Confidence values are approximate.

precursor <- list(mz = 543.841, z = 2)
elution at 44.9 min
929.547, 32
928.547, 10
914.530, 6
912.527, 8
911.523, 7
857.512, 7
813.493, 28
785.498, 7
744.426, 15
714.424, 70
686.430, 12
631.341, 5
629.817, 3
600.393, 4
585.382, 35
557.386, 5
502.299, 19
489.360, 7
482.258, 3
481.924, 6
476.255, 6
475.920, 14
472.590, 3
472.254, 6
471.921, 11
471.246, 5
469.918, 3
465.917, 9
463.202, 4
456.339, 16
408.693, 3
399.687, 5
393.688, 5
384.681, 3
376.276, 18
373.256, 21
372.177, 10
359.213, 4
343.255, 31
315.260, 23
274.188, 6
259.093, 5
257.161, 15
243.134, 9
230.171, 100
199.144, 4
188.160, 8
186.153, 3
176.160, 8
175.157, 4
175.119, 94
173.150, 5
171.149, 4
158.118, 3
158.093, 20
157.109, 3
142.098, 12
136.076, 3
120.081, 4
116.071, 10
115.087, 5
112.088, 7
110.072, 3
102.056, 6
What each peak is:
175.12	y1
274.19	y2
373.26	y3
502.30	y4
631.34	y5
744.43	y6
343.26	b1
456.34	b2
585.38	b3
714.42	b4
813.49	b5
157.11	y1-H2O
158.09	y1-NH3
257.16	y2-NH3
315.26	a1
557.39	a3
686.43	a4
785.50	a5
171.15	int(VV-CO)
199.14	int(VV)
243.13	int(LE)
259.09	int(EE)
372.18	int(LEE)
471.25	int(LEEV)
102.06	imm. E
112.09	imm. R-NH3
230.17	cleaved tag
Top candidate: [TMT6plex]-ILEEVVR
Confidence in the match: 0.99
Elemental formula: C46[13C]4H88N11[15N]O14
Matched intensity: 69%
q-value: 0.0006
Order taken from the database: none

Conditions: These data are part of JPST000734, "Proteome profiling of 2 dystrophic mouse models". Taxonomy: Mus musculus. Conditions of this sample: strain: C57BL/6 background; material: tibialis anterior muscle; health: mixed: healthy and Duchenne muscular dystrophy models; multiplexed genotypes: wild type, mdx, mdx52 (3 mice each); fraction: IEF fraction 48. The peptides result from digestion with trypsin. MS/MS on Q Exactive, fragmentation by HCD.